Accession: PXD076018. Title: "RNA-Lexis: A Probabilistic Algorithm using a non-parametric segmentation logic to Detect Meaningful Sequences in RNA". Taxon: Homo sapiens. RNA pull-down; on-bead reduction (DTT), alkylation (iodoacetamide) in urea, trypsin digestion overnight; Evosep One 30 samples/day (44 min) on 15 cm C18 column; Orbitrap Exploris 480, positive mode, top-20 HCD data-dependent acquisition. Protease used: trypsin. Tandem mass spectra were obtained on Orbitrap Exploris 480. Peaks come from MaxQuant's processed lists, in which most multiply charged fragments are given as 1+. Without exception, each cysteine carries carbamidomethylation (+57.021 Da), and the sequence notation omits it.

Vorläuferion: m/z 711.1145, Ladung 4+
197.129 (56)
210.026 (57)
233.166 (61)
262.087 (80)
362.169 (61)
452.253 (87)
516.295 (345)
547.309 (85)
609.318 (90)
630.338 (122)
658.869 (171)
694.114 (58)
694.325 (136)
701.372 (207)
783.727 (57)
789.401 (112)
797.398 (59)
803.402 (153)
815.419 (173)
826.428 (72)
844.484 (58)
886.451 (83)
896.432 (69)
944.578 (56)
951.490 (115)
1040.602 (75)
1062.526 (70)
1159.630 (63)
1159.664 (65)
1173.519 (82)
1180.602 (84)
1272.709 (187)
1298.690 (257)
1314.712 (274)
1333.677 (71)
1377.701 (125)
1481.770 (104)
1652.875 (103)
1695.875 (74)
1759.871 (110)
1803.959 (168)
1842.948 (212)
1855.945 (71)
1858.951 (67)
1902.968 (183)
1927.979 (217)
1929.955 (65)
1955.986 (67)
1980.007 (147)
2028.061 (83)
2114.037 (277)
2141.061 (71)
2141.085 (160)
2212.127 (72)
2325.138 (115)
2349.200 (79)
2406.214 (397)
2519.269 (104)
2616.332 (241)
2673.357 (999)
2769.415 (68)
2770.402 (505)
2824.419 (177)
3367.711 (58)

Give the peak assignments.
internal PV: 197.13
y4: 516.30
y5: 630.34
y6: 701.37
y22^3: 783.73
y7: 815.42
b22-NH3^2: 1062.53
y16: 1695.88
y17: 1842.95
b20: 1927.98
y18: 1980.01
b22: 2141.06
b23: 2212.13
y22: 2349.20
y23: 2406.21
y24: 2519.27
y25: 2616.33
y26: 2673.36
y27: 2770.40

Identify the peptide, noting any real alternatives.
APGPIGPNSAHFSRPVGPMGVNANPFPR
Estimated probability: 99%
Alternatives: -